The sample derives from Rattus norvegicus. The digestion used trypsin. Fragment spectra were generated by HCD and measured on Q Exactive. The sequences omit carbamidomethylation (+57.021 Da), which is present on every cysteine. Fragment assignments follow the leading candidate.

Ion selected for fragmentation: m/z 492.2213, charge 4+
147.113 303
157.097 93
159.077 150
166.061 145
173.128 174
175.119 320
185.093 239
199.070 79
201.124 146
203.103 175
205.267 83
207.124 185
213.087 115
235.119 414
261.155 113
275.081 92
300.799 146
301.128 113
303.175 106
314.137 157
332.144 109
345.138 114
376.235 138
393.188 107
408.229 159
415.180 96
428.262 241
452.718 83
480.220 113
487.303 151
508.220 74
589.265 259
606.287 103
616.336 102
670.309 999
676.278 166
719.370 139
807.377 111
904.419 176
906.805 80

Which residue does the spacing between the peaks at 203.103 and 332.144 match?
Taking the difference yields 129.041, in agreement with glutamate (E), residue mass 129.043.

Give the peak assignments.
* 175.119 = y1 +R
* 670.309 = y5
* 807.377 = y6 +H
* 904.419 = y7 +P
* 452.718 = y7^2
* 589.265 = y10^2 +GSE
* 203.103 = b2 +TT
* 332.144 = b3 +E
* 676.278 = b6 +TQD
* 185.093 = b2-18
* 314.137 = b3-18
* 415.180 = b4-18
* 207.124 = internal PH-28
* 235.119 = internal PH
* 345.138 = internal TQD

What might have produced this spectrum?
TTETQDLGSEPHPTHCR [very likely, 90%]

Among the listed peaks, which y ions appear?
y1, y5, y6, y7 and y10.

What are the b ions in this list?
b2, b3 and b6.